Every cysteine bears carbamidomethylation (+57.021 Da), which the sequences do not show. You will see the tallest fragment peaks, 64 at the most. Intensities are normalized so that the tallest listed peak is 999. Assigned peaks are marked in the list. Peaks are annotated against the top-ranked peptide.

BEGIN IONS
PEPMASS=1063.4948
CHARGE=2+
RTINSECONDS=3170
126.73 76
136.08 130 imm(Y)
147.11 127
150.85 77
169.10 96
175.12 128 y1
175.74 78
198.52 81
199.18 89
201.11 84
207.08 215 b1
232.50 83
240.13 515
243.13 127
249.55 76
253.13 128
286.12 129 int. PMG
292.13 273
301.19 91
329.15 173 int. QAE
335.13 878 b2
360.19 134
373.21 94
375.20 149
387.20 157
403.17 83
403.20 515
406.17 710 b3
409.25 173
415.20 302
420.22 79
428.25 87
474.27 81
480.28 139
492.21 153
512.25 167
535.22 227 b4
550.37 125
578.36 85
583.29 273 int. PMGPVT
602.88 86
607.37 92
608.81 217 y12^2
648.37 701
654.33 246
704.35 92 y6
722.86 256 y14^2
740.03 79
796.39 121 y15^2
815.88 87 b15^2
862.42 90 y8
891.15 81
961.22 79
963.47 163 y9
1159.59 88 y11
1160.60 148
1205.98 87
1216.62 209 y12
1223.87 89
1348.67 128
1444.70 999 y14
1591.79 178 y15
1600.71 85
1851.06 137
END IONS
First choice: (+43.01)-YQAEFPMGPVTSAHAGTYR
Est. probability: 0.99
Formula: C94H136N26O29S; Monoisotopic mass: 2124.9687 Da; Precursor mass error: +3.0 ppm; Intensity explained: 45%; Backbone bonds with an ion: 12 of 18; From protein: Leukocyte immunoglobulin-like receptor subfamily B member 1 (LILRB1, Q8NHL6); Taxon: Homo sapiens; Measured neutral mass: 2124.975 Da; Stretches of unproven order: P6-M7, P9-V10, S12-A13, H14-A15, G16-Y18

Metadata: The sample is from Homo sapiens. Experimental condition: clinical group: histologically normal; time: adult; material: monocytes; extract: basic reversed-phase peptide fractionation; method: basic reversed-phase fractionation, LTQ Orbitrap Elite; fraction: 27. Cleaved with trypsin. Frag. method: HCD.